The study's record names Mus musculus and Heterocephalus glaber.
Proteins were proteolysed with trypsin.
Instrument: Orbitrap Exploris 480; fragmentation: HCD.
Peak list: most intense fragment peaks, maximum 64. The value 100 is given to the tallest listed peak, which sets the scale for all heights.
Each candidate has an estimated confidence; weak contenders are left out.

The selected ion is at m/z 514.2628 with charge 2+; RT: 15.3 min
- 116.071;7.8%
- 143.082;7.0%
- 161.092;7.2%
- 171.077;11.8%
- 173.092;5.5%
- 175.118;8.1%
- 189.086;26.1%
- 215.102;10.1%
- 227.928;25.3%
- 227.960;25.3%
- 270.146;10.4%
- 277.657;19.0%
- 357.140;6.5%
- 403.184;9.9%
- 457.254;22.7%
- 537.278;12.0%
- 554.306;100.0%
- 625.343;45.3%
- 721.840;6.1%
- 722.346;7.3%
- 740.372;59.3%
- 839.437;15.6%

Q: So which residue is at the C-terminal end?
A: R = arginine.

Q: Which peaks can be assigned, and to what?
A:
554.306 → y(6)
740.372 → y(8)
625.343 → y(7)
189.086 → b(2)
457.254 → y(5)
277.657 → y(6)^2
839.437 → y(9)
537.278 → y(6)-17
171.077 → b(2)-18
270.146 → b(3)-18
215.102 → int. VD
403.184 → b(4)
175.118 → y(1)
161.092 → a(2)

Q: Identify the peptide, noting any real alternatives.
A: STVDAPPAGGR [confident, 99%]

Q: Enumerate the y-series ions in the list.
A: y1, y5, y6, y7, y8 and y9.

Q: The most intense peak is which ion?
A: What appears at m/z 554.306 is y(6), namely the last 6 residues (PPAGGR), charge 1+.

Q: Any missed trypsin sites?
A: Zero.